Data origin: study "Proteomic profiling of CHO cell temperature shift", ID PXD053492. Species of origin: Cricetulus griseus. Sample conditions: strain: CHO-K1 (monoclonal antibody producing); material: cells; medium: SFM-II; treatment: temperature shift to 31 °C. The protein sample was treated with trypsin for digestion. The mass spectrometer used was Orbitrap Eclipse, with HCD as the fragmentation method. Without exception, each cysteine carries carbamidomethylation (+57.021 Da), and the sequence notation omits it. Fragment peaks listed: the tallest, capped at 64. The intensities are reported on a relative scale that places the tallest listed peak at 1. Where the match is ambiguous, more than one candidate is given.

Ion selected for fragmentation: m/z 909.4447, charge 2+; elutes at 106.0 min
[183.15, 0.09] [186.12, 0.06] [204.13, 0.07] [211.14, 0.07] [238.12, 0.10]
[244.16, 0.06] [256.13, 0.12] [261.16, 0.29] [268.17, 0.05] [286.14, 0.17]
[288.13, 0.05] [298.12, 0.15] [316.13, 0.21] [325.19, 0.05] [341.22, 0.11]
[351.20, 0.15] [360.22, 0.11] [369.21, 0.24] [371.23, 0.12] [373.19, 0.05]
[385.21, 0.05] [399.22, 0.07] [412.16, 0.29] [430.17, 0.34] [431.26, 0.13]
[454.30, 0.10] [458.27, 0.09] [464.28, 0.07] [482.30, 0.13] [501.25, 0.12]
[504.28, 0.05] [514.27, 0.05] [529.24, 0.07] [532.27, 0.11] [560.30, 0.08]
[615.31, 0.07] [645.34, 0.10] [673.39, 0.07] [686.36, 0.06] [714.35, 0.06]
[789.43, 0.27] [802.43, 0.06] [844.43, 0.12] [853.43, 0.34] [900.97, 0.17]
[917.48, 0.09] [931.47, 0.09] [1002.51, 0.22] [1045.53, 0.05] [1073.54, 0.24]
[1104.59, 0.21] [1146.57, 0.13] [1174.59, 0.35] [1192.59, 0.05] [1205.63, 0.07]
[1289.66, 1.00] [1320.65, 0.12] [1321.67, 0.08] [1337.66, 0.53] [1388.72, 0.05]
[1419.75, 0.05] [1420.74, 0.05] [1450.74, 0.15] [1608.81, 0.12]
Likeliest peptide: EWNVPFQQPSFPSVR (0.99)
Monoisotopic mass: 1816.8897 Da
Matched intensity: 38%
Protein: MKI67 FHA domain-interacting nucleolar phosphoprotein (Nifk, G3H134)
Position in protein: 133-147
Explained peaks:
- a2, 288.13
- b2-H2O, 298.12
- b2, 316.13
- PFQ internal, 373.19
- b3-H2O, 412.16
- b3, 430.17
- y4, 458.27
- a4, 501.25
- y9-H2O++, 514.27
- b4, 529.24
- y11++, 645.34
- y12-NH3++, 686.36
- y7, 789.43
- y8, 917.48
- y9, 1045.53
- y10-H2O, 1174.59
- y10, 1192.59
- y11, 1289.66
- y12, 1388.72
Apparently also in the isolation window: LPGTIYTAAEEIEAVGGK/2 at m/z 909.98, with y2 204.13, b2 211.14, y3 261.16, b3 268.17, y4 360.22, b4 369.21, y5 431.26, b5 482.30, y6 560.30, y7 673.39, y8 802.43, y9 931.47, y10 1002.51, y11 1073.54, b11 1146.57, y13 1337.66, y14 1450.74, y16 1608.81